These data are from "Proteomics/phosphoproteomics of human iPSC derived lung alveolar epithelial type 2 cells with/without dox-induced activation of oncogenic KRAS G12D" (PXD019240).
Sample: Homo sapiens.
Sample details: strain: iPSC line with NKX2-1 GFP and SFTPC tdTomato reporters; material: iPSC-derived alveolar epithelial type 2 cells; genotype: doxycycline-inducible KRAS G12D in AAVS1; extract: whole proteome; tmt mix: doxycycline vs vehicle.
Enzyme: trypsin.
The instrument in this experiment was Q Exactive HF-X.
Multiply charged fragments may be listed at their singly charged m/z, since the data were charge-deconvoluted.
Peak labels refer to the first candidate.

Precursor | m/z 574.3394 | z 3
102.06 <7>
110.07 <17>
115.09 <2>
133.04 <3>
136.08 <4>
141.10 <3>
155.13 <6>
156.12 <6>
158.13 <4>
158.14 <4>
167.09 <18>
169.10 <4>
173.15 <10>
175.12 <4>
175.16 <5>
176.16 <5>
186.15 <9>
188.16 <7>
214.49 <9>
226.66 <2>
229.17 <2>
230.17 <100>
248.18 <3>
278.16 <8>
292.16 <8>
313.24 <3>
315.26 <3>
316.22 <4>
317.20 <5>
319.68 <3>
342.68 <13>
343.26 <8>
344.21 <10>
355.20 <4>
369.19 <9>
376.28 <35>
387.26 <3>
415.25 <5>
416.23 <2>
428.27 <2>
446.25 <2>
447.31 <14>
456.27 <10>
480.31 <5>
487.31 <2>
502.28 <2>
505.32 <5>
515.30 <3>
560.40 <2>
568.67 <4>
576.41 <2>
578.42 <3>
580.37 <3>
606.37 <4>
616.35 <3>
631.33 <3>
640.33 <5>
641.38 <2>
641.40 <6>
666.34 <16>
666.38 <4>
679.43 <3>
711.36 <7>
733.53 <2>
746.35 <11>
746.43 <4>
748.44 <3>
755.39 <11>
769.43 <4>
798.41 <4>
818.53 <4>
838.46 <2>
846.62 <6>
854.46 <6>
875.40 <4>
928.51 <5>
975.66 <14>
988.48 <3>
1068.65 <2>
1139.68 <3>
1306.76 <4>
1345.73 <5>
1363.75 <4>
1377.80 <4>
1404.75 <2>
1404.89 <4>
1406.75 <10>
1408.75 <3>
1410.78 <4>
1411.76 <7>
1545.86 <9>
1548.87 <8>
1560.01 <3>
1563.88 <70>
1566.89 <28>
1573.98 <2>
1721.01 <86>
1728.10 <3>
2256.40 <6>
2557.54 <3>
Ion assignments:
376.28  y(1)
733.53  y(2)
846.62  y(3)
975.66  y(4)
1306.76  y(7)
1377.80  y(8)
344.21  b(1)
415.25  b(2)
502.28  b(3)
631.33  b(4)
746.35  b(5)
875.40  b(6)
988.48  b(7)
1345.73  b(8)
316.22  a(1)
387.26  a(2)
568.67  prec-17(3+)
1721.01  prec
102.06  imm E
230.17  cleaved tag
Match: (+229.16)-NASEDEIK(+229.16)K(+229.16)
Estimated probability: 0.90
Other candidates: -
PTMs: a TMT 6/10/11-plex tag on the N-terminus, a TMT 6/10/11-plex tag on K8 and a TMT 6/10/11-plex tag on K9
Monoisotopic mass: 1719.9975 Da
Matched intensity: 38%
Backbone bonds with an ion: 8 of 8
Source protein: DnaJ homolog subfamily C member 7 (DNAJC7, Q99615)
Organism: Homo sapiens
Order not shown by the fragments: none